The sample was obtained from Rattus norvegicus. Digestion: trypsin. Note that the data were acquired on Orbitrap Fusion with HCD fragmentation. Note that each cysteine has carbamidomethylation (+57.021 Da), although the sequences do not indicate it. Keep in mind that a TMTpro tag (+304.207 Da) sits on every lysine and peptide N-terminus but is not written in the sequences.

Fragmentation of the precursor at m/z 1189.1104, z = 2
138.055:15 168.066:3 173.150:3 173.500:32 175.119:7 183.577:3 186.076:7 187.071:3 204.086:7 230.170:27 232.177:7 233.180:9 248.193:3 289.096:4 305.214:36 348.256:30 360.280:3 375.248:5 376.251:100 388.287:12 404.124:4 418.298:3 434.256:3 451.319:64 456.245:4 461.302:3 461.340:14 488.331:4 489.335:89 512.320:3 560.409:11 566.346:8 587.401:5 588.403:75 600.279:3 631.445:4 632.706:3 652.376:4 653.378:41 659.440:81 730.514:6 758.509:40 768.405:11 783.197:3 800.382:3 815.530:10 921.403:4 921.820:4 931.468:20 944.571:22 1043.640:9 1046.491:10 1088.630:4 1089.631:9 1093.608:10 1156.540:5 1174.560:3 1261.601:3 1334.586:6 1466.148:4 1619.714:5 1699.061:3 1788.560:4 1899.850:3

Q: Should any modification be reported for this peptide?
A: No, nothing to report.

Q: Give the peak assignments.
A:
- 376.251: b1
- 489.335: b2
- 659.440: b4
- 588.403: b3
- 451.319: y1
- 653.378: y3
- 758.509: b5
- 305.214: intact tag
- 348.256: a1
- 944.571: b7
- 931.468: y5
- 461.340: a2
- 560.409: a3
- 768.405: y4
- 1046.491: y6
- 815.530: b6
- 1043.640: b8
- 566.346: y2
- 1334.586: y8
- 730.514: a5
- 1619.714: y11
- 1156.540: y7-H2O
- 404.124: CQD internal
- 289.096: CQ internal
- 631.445: a4
- 1174.560: y7
- 187.071: GE internal

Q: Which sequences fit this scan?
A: ALVAVGEVCQDYDSDK (prob. 0.99)